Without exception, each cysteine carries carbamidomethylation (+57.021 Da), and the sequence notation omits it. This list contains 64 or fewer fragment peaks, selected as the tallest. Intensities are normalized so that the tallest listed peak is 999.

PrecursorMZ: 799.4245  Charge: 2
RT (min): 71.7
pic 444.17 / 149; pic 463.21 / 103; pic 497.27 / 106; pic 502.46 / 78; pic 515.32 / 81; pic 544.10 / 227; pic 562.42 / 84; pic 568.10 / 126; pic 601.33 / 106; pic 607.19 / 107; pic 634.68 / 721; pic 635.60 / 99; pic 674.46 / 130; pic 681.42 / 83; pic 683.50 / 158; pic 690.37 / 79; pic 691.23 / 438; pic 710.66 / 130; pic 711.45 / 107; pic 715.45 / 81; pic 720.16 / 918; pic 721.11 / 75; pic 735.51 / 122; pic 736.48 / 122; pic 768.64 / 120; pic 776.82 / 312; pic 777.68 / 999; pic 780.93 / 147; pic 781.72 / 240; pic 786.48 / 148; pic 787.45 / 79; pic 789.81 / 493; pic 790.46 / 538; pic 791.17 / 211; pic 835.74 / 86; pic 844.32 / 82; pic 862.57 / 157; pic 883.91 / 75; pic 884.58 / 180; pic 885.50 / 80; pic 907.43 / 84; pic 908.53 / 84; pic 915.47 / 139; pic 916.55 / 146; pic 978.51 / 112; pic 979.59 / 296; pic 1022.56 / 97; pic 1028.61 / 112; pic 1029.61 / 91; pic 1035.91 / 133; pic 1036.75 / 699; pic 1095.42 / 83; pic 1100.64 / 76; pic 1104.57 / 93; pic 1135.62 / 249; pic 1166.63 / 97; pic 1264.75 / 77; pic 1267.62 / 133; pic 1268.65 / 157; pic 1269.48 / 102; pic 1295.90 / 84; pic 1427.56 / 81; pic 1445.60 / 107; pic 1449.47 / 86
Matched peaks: 835.74 y_7, 979.59 y_9, 1036.75 y_10, 1135.62 y_11, 1264.75 y_12, 683.50 y_13^2, 463.21 b_4, 562.42 b_5, 862.57 b_9, 1445.60 b_14, 601.33 b_6-18, 844.32 b_9-18, 790.46 precursor-18^2
Top hit: TMTEVGGSVEDLILK(+6)
Conf.: 99%
Modified residues: a heavy SILAC label on K15; Molecular formula: C62[13C]6H118N16O25S; Precursor mass error: -2.0 ppm; Intensity explained: 23%; Backbone bonds with an ion: 8 of 14; Protein match: Cathepsin D (Ctsd, P18242); Species: Mus musculus; Measured neutral mass: 1596.834 Da; Order taken from the database: T1-M2, G7-S8, E10-L14

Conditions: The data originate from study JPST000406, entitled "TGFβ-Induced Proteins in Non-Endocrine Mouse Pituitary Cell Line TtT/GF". Taxon: Mus musculus. Sample conditions: strain: TtT/GF; material: cultured cells; silac mix: vehicle (light) and SB431542 TGFβ receptor I inhibitor (heavy); fraction: fraction 2. Protease: trypsin. Tandem mass spectra were obtained on LTQ Orbitrap. The fragment scans are low resolution (about ±0.5 m/z).